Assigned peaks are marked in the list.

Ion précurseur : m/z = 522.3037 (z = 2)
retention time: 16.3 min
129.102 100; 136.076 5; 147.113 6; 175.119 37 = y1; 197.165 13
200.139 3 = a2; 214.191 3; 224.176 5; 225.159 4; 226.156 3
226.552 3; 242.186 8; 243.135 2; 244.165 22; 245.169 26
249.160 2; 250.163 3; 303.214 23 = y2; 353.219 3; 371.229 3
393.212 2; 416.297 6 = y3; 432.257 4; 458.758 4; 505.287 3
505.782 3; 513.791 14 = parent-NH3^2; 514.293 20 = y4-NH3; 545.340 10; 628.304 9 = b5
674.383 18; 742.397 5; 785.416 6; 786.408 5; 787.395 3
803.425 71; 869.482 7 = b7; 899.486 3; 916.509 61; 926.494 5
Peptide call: NLREDIKR
Match confidence: 0.90
Mods: none | Molecular formula: C43H78N16O14 | Intensity explained: 22% | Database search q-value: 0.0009 | Taxon: Fervidobacterium pennivorans | Order taken from the database: N1-D5

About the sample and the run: The specimen is from Fervidobacterium pennivorans DSM 9078. Conditions of this sample: strain: DSM 9078; genome: CP003260. The protease here was trypsin. Run on Orbitrap Exploris 480.